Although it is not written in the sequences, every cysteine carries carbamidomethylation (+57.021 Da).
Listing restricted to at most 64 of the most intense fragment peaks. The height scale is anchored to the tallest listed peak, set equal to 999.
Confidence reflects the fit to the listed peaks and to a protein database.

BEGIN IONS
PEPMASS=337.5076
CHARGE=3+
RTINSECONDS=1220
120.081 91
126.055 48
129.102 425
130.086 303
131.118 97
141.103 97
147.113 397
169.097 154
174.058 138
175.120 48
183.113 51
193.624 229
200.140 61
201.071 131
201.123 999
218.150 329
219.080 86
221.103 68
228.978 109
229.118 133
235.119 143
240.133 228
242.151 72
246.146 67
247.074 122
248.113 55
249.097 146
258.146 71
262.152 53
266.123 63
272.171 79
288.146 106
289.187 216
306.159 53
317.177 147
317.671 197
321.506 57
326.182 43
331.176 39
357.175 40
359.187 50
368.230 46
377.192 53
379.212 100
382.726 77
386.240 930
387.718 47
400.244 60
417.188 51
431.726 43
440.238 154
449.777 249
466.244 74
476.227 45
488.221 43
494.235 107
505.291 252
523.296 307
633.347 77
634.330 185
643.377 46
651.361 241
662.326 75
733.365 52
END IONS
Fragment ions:
m/z 147.113: y1
m/z 218.150: y2
m/z 289.187: y3
m/z 386.240: y4
m/z 193.624: y4++
m/z 523.296: y5
m/z 262.152: y5++
m/z 651.361: y6
m/z 326.182: y6++
m/z 382.726: y7++
m/z 440.238: y8++
m/z 247.074: b2
m/z 488.221: b4
m/z 129.102: y1-H2O
m/z 130.086: y1-NH3
m/z 200.140: y2-H2O
m/z 201.123: y2-NH3
m/z 368.230: y4-H2O
m/z 634.330: y6-NH3
m/z 317.671: y6-NH3++
m/z 431.726: y8-NH3++
m/z 219.080: a2
m/z 141.103: int. PA-CO
m/z 169.097: int. PA
m/z 229.118: int. DL
m/z 235.119: int. HP
m/z 240.133: int. PAA
m/z 242.151: int. LQ
m/z 266.123: int. QH
m/z 357.175: int. DLQ
m/z 377.192: int. HPAA
m/z 379.212: int. LQH
m/z 494.235: int. DLQH
Proposed sequence: MDLQHPAAK
Assignment confidence: very high
Chemical formula: C43H71N13O13S
Theoretical neutral mass: 1009.5015 Da
Error: -0.5 ppm
Bond coverage: 8 of 8
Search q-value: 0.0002
Observed mass: 1009.501 Da
Stretches of unproven order: none

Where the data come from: Sample details: organism: Metallosphaera javensis and Candidatus Micrarchaeota ARM-1; material: whole cells; treatment: co-culture with symbiont ARM-1. enzyme=trypsin. Measured on Orbitrap Exploris 480 (HCD).